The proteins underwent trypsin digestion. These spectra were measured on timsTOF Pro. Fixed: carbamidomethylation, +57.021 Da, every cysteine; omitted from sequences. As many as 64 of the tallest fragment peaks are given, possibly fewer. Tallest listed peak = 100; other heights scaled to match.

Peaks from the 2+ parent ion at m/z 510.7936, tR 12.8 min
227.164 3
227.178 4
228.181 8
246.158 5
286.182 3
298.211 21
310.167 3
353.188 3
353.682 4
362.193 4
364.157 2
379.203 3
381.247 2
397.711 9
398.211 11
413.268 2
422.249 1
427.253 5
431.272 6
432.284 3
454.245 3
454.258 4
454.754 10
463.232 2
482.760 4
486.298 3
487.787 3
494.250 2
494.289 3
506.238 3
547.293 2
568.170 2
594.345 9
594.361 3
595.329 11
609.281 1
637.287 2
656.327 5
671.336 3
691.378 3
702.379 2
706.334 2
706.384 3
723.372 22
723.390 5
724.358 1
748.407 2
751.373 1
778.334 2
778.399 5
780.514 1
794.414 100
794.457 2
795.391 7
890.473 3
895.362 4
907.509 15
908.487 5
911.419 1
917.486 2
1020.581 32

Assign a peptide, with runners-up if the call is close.
IIAEYQKR
Estimated confidence: 0.98
Not ruled out: n/a

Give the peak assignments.
- 227.178: b2+
- 286.182: y2-NH3+
- 298.211: b3+
- 353.188: y5-H2O++
- 353.682: y5-NH3++
- 362.193: y5++
- 397.711: y6++
- 427.253: b4+
- 431.272: y3+
- 454.258: y7++
- 594.345: y4+
- 723.372: y5+
- 794.414: y6+
- 890.473: y7-NH3+
- 907.509: y7+
- 1020.581: precursor+

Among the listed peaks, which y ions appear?
y3, y4, y5, y6 and y7.

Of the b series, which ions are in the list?
b2, b3 and b4.